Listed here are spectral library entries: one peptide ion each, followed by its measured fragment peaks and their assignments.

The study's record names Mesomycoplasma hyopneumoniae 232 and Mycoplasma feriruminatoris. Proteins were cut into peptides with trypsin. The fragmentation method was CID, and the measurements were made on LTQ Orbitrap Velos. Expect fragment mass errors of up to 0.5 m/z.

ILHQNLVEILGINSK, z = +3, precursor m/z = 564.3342
316.32=25
348.22=42 (y3)
351.35=15
360.36=31
372.83=35 (y7^2)
387.12=16
395.68=46
401.22=33
409.64=42
410.39=27
415.95=16
416.90=15
424.69=18
438.15=19
443.46=19
451.52=21
460.43=16
461.31=119 (y4)
462.34=20 (y4 13C)
465.72=40
466.44=31
467.58=20
472.49=17
474.40=180 (b8^2 or b4-H2O)
479.57=25
481.38=76
488.02=33
489.11=22
492.43=20 (b4)
493.58=38
494.53=16
497.50=16
500.37=38 (y5-H2O)
501.53=38
502.67=43
503.36=16
507.54=21
508.42=34
509.60=15
517.01=107
518.35=999 (y5)
519.36=121 (y5 13C)
520.36=47
522.15=96 (b9-H2O^2)
523.01=52
529.18=33
530.99=463 (b9^2)
532.09=20
533.13=20
534.09=19
536.22=15
537.99=24
542.51=26
573.57=55
579.06=47
587.55=344 (b10^2)
588.67=18
602.27=59
603.39=16
606.51=35
607.53=25
614.92=17
616.05=137 (b11^2)
624.11=28
631.45=219 (y6)
632.48=28 (y6 13C)
646.45=15
658.42=20
672.68=53
680.63=24
686.44=61
687.44=45
701.34=44
702.49=50 (b6-NH3)
703.61=22 (b6-NH3 13C)
705.53=18
719.46=68 (b6)
720.44=24
722.26=18
723.12=17
729.72=19
744.53=65 (y7)
745.56=20 (y7 13C)
754.14=17
755.08=21
776.01=43
777.08=26
778.01=26
779.59=36
818.55=53 (b7)
819.58=21 (b7 13C)
834.62=15
848.58=29
873.54=116 (y8)
874.59=20 (y8 13C)
947.61=118 (b8)
948.58=33 (b8 13C)
961.62=24
1060.67=100 (b9)
1061.78=41 (b9 13C)
Confidence in the match: 99%